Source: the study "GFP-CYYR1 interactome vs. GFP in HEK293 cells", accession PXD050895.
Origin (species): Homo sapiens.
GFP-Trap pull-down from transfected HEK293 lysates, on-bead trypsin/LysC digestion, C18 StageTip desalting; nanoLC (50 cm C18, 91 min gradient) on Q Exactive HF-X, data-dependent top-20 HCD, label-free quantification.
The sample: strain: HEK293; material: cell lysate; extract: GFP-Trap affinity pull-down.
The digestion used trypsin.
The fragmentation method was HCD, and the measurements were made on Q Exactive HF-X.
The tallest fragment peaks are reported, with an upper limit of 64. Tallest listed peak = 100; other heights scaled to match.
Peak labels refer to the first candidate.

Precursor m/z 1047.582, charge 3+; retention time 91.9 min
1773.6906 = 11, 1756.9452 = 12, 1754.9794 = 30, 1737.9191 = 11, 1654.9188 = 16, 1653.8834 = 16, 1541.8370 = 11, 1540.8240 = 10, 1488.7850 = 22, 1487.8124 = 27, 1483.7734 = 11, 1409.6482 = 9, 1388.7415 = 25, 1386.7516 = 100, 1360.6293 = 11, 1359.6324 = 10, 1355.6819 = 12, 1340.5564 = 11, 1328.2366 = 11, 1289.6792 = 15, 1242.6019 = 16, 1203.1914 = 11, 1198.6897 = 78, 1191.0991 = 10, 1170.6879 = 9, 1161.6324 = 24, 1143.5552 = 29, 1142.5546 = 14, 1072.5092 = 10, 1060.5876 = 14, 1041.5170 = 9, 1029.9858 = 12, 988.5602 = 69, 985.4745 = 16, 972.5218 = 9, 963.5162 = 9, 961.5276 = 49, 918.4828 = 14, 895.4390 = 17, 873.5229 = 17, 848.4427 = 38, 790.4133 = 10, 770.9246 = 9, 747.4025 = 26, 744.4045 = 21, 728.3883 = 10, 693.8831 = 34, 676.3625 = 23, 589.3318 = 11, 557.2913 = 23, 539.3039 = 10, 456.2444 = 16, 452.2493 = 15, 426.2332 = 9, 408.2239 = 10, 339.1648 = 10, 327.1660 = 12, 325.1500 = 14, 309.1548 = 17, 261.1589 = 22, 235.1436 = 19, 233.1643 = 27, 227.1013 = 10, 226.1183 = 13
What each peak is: y6 (589.33), y7 (676.36), y8 (747.40), y9 (848.44), y10 (961.53), y11 (1060.59), y12 (1161.63), y15 (1386.75), y15²⁺ (693.88), y16 (1487.81), y16²⁺ (744.40), b2 (261.16), b7 (873.52), b8 (988.56), b10 (1198.69), b14 (1540.82), b14²⁺ (770.92), b16 (1754.98), y21-NH3²⁺ (963.52), b30-H2O²⁺ (1488.79), a2 (233.16), internal PGA (226.12), internal TPGA (327.17), internal PGATV (426.23), internal PTSGI (456.24), internal PTSGIT (557.29), b14 isotope (1541.84)
Top hit: LFPVRFLDPLPTSGITPGATVLTASGQTVGK
P(correct): 0.90
Mods: none
Elemental formula: C144H234N36O42
Calculated monoisotopic mass: 3139.7281 Da
Explained intensity: 61%
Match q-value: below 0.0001
Species: Homo sapiens
Neutral mass: 3139.724 Da
Order not shown by the fragments: L1-F2, P3-L7, P9-L10, P11-G14, P17-A19, G26-K31